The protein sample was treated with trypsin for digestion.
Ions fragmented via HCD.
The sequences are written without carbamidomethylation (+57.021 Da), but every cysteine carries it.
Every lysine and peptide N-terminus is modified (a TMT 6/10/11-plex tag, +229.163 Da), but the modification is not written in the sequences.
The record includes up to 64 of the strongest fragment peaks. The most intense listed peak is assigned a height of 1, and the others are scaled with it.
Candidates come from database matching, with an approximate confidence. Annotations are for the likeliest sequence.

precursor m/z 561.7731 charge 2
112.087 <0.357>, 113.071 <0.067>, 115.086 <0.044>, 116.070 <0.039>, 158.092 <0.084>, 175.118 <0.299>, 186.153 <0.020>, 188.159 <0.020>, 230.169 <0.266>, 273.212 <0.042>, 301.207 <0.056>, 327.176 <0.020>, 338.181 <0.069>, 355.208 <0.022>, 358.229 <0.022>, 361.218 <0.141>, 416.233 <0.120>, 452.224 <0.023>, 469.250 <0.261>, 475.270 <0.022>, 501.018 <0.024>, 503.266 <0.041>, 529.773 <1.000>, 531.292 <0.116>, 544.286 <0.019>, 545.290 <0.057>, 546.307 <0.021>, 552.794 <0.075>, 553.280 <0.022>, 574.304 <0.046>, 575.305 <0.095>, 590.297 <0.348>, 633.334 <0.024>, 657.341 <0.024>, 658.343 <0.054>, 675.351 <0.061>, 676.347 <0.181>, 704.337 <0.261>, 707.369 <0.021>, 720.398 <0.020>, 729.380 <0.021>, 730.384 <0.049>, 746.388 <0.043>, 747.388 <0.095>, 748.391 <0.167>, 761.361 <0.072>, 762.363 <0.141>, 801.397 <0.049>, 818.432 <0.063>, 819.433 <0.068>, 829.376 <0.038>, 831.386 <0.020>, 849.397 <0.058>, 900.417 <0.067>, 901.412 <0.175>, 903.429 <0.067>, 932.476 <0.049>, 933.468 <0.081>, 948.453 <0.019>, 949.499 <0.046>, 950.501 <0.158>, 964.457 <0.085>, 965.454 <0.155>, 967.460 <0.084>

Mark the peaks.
{"112.087": "imm. R-NH3", "158.092": "y1-NH3", "175.118": "y1", "230.169": "intact tag", "355.208": "y3-CH4SO", "469.250": "y4-CH4SO", "475.270": "b3", "529.773": "precursor-CH4SO++", "590.297": "b4", "676.347": "a5", "704.337": "b5", "801.397": "b6"}

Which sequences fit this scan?
1) GTSDNPM(ox)R - 98%